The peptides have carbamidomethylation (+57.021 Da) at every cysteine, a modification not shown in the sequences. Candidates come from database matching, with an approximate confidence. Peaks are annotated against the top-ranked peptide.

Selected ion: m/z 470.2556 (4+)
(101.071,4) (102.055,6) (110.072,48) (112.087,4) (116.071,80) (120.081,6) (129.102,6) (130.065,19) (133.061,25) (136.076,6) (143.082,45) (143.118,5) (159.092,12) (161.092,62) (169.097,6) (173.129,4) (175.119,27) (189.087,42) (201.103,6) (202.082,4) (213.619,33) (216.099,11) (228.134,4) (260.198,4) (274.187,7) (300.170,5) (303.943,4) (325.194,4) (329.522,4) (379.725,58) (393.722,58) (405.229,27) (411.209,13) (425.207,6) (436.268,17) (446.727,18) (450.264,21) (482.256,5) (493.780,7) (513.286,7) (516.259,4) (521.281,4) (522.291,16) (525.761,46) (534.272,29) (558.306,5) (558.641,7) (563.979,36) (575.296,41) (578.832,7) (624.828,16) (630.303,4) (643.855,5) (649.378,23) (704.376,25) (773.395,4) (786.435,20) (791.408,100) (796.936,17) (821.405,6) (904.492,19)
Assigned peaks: 101.07 is immonium Q; 102.06 is immonium E; 110.07 is immonium H; 112.09 is immonium R-NH3; 161.09 is a2; 175.12 is y1; 189.09 is b2; 274.19 is y2; 405.23 is y3; 516.26 is y4-H2O; 521.28 is y9^2; 534.27 is y4; 563.98 is y15^3; 624.83 is y11-H2O^2; 649.38 is internal-PGLRPQ; 704.38 is y6; 773.40 is y7-H2O; 791.41 is y7; 796.94 is y14^2; 904.49 is y8
Best match: STPGLRPQHLSGLEMVR
Match confidence: 99%
Mods: none
Chemical formula: C80H136N26O24S
Calculated monoisotopic mass: 1876.9942 Da
Error: -0.5 ppm
Backbone bonds with an ion: 10 of 16
Protein match: RNA 3'-terminal phosphate cyclase (RtcA, Q9D7H3)
Residues: 44-60
Organism: Mus musculus
Observed mass: 1876.993 Da
Residues whose order the peaks leave open: S1-T2, G4-Q8, G12-L13

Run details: Species: Mus musculus. Conditions of this sample: strain: mHippoE-2; material: hippocampal cell line lysate; extract: RNA pulldown, streptavidin-agarose, biotin elution. Proteolysis was carried out with trypsin. Instrument = Q Exactive HF.